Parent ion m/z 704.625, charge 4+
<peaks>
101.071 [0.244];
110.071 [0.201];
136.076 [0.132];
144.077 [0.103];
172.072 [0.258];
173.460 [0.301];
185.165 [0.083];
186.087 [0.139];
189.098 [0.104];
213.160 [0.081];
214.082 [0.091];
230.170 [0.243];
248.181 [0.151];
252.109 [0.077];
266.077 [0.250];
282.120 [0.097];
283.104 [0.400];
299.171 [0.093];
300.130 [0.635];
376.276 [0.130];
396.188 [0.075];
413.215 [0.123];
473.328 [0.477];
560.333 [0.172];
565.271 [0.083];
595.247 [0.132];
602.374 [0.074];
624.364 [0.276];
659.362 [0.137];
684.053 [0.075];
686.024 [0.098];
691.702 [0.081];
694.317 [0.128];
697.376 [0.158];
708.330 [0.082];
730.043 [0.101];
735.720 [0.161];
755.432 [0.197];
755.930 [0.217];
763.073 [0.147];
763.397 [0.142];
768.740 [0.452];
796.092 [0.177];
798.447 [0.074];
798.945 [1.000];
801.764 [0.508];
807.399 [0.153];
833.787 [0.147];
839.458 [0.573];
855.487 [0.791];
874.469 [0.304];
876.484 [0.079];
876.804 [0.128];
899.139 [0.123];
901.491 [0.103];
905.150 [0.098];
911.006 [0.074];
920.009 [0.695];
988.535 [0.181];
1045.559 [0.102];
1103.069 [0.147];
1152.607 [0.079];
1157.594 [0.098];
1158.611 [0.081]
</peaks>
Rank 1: NGQLVVDNHEISVYQC[Carbamidomethyl]K[TMT6plex]EPK[TMT6plex]
Reliability: confident
Close rivals: none
Share of listed intensity explained: 73%
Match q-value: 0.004
Neutral mass: 2814.471 Da
Stretches of unproven order: N1-G2, V13-Y14, C16-K17
Annotation:
mz,ion
101.071,imm. Q
110.071,imm. H
136.076,imm. Y
144.077,a2
172.072,b2
185.165,internal LV-CO
186.087,internal GQ
213.160,internal LV
230.170,tag ion
252.109,internal NH
282.120,b3-H2O
283.104,b3-NH3
299.171,internal GQL
300.130,b3
376.276,y1
396.188,b4-NH3
413.215,b4
473.328,y2
560.333,y5 2+
602.374,y3
624.364,y6 2+
659.362,y12 3+
697.376,y13 3+
735.720,y14 3+
755.432,y8 2+
755.930,y8 2+ 13C
768.740,y15 3+
798.945,y9 2+
801.764,y16 3+
839.458,y17 3+
855.487,y10 2+
911.006,y11-H2O 2+
920.009,y11 2+
988.535,y12 2+
1045.559,y13 2+
1103.069,y14 2+
1152.607,y15 2+

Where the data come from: The sample comes from Homo sapiens. Conditions of this sample: material: sperm from semen; clinical group: normal. Protease used: trypsin. Note that the data were acquired on Orbitrap Fusion with HCD fragmentation.